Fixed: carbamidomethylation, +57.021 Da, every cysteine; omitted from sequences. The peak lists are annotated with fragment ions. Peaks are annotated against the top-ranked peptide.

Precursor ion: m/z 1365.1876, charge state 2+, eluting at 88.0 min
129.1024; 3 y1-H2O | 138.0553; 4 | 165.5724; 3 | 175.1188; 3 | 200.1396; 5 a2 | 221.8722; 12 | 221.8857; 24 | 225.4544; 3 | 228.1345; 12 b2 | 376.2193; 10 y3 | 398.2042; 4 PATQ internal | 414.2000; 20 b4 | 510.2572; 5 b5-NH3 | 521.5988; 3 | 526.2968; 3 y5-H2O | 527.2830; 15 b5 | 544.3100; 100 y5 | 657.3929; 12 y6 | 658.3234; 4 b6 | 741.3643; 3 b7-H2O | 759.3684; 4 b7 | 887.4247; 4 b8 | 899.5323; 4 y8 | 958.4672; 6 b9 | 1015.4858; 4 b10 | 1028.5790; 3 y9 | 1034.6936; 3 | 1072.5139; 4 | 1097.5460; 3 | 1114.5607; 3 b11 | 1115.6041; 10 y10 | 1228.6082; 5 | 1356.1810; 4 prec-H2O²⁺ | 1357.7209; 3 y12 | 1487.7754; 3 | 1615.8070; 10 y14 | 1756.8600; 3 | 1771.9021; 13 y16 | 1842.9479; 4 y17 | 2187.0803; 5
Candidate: NIADLMTQAGVEELESENKIPATQK
Confidence: 99%
Could also be: none in contention
PTMs: none | Precursor mass error: +0.6 ppm | Source protein: Heat shock factor-binding protein 1 (HSBP1, O75506) | Location: 51-75 | Precursor neutral mass: 2728.361 Da

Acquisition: The material is from Homo sapiens. Conditions of this sample: material: kidney tissue; method: LC-MS/MS, Q Exactive HF. Enzyme: trypsin. The fragmentation method was HCD.